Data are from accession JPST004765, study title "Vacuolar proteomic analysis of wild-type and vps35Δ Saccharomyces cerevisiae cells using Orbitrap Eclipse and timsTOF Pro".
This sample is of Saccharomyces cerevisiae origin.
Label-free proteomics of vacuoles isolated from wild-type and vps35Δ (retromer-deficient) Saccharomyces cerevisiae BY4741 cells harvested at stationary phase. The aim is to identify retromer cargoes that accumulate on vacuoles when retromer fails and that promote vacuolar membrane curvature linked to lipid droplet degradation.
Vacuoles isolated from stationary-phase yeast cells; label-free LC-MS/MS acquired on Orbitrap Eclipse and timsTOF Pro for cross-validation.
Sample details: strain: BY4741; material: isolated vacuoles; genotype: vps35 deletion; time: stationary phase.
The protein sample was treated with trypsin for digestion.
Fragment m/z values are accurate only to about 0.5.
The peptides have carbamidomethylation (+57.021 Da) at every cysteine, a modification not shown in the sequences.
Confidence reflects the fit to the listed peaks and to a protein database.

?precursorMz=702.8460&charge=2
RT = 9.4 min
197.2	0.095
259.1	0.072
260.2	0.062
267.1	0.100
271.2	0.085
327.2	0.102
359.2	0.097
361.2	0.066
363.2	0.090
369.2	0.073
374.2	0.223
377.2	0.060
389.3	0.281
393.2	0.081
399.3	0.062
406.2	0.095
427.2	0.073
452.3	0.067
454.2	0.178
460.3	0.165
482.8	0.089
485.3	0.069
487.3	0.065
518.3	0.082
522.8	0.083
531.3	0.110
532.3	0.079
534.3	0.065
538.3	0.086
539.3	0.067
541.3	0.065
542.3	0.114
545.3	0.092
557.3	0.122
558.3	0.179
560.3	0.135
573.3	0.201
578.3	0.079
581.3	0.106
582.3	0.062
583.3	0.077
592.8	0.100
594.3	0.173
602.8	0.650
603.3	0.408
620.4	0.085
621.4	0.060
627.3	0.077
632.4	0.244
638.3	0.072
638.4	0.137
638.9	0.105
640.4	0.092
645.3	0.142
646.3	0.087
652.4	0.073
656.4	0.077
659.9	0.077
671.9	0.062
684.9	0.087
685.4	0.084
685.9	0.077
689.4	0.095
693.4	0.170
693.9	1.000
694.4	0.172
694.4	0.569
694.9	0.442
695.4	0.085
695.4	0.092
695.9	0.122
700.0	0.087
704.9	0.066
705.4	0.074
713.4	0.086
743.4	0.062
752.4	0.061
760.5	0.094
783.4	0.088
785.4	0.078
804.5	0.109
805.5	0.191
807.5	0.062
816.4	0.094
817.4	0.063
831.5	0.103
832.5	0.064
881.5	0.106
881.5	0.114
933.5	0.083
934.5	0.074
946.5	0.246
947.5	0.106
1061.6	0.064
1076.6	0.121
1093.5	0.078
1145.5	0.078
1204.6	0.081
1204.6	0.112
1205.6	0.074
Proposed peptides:
1. SLEEDAKNEELK, probability 99%
Chemical formula: C58H97N15O25
Precursor mass error: -0.4 ppm
Intensity explained: 28%
Cleavages seen: 9 of 11
From protein: Trafficking protein particle complex subunit 33 (TRS33, Q99394)
Position in protein: 198-209
Taxon: Saccharomyces cerevisiae
Assignments:
| m/z | ion |
|---|---|
| 389.3 | y3 |
| 518.3 | y4 |
| 632.4 | y5 |
| 760.5 | y6 |
| 831.5 | y7 |
| 946.5 | y8 |
| 538.3 | y9^2+ |
| 1204.6 | y10 |
| 602.8 | y10^2+ |
| 645.3 | b6 |
| 1145.5 | b10 |
| 743.4 | y6-NH3 |
| 627.3 | b6-H2O |
| 693.9 | prec-H2O^2+ |
| 832.5 | y7 isotope |
| 947.5 | y8 isotope |
| 1205.6 | y10 isotope |